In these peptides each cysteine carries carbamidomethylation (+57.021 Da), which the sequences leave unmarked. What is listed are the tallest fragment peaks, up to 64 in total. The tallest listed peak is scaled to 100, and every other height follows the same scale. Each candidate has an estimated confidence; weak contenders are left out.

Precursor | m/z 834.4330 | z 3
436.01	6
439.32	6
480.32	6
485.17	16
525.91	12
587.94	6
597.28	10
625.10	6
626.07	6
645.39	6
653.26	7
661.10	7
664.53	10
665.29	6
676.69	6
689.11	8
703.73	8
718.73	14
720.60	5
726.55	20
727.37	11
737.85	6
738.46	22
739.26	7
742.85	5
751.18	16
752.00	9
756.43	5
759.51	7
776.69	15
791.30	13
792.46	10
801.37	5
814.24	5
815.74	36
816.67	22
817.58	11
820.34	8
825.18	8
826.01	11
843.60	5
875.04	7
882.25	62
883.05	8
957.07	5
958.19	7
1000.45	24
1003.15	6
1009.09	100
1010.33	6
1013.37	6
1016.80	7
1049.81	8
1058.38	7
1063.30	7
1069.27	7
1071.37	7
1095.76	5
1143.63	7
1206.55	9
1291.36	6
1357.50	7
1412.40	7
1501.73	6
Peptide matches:
- SQGLVPGVVYGPGFDNVNIQVDAR - good
Modifications: none | Molecular formula: C111H173N31O35 | Theoretical neutral mass: 2500.2710 Da | Error: +2.5 ppm | Explained intensity: 45% | Cleavages seen: 4 of 23 | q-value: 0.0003 | Taxon: Akkermansia muciniphila | Neutral mass: 2500.277 Da | Stretches of unproven order: S1-V5, P6-V8, V9-Y10, G11-V17, N18-R24
Fragment annotation:
436.01	6 <unassigned>
439.32	6 <unassigned>
480.32	6 <unassigned>
485.17	16 <b5>
525.91	12 <unassigned>
587.94	6 <unassigned>
597.28	10 <b13-18^2+>
625.10	6 <unassigned>
626.07	6 <unassigned>
645.39	6 <unassigned>
653.26	7 <unassigned>
661.10	7 <unassigned>
664.53	10 <unassigned>
665.29	6 <unassigned>
676.69	6 <unassigned>
689.11	8 <unassigned>
703.73	8 <unassigned>
718.73	14 <unassigned>
720.60	5 <unassigned>
726.55	20 <unassigned>
727.37	11 <unassigned>
737.85	6 <unassigned>
738.46	22 <b8>
739.26	7 <b8 iso1>
742.85	5 <unassigned>
751.18	16 <y14^2+>
752.00	9 <unassigned>
756.43	5 <unassigned>
759.51	7 <unassigned>
776.69	15 <unassigned>
791.30	13 <unassigned>
792.46	10 <unassigned>
801.37	5 <unassigned>
814.24	5 <unassigned>
815.74	36 <y7>
816.67	22 <y7 iso1>
817.58	11 <unassigned>
820.34	8 <b9-17>
825.18	8 <unassigned>
826.01	11 <unassigned>
843.60	5 <unassigned>
875.04	7 <unassigned>
882.25	62 <y16^2+>
883.05	8 <unassigned>
957.07	5 <unassigned>
958.19	7 <unassigned>
1000.45	24 <b10>
1003.15	6 <unassigned>
1009.09	100 <y19^2+>
1010.33	6 <unassigned>
1013.37	6 <unassigned>
1016.80	7 <unassigned>
1049.81	8 <unassigned>
1058.38	7 <unassigned>
1063.30	7 <unassigned>
1069.27	7 <unassigned>
1071.37	7 <unassigned>
1095.76	5 <unassigned>
1143.63	7 <unassigned>
1206.55	9 <unassigned>
1291.36	6 <unassigned>
1357.50	7 <unassigned>
1412.40	7 <unassigned>
1501.73	6 <y14>

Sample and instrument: Organism(s): Akkermansia muciniphila ATCC BAA-835. Conditions of this sample: strain: Muc T (ATCC BAA-835); material: cells; genotype: wild type; medium: basal medium with 0.5% purified mucin; time: 15 h. Cleavage enzyme: trypsin. Spectra from LTQ Orbitrap, fragmentation method CID. Fragment masses are of low resolution, good to about 0.5 m/z.